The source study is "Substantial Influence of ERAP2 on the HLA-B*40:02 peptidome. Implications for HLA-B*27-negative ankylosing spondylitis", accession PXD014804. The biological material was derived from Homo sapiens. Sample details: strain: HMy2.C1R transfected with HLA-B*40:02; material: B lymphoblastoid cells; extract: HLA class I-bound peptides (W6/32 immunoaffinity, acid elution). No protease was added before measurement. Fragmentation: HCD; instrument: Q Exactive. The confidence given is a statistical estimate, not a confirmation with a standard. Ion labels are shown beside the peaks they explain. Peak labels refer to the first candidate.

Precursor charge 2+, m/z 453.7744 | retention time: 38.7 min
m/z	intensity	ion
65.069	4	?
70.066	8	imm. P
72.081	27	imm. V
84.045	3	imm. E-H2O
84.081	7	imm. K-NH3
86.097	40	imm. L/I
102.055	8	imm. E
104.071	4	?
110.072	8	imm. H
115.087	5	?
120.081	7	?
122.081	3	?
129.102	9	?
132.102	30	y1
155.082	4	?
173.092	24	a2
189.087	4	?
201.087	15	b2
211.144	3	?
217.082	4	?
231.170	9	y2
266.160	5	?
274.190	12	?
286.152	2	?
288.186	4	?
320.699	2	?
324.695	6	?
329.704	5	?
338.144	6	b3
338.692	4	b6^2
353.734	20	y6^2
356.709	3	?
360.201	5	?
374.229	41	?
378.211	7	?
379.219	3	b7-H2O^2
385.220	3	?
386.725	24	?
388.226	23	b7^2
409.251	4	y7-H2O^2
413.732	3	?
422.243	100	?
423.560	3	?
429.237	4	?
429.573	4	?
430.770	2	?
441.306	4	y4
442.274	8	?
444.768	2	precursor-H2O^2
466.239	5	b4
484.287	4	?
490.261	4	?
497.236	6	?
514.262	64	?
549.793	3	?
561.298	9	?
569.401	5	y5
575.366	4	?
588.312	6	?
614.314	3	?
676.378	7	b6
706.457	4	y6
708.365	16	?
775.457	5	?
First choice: AEHKPLVL
Reliability: firm, 99%
Mods: none
Intensity explained: 39%
Bond coverage: 5 of 7
Organism: Homo sapiens
Observed mass: 905.534 Da
Residues whose order the peaks leave open: A1-E2, P5-L6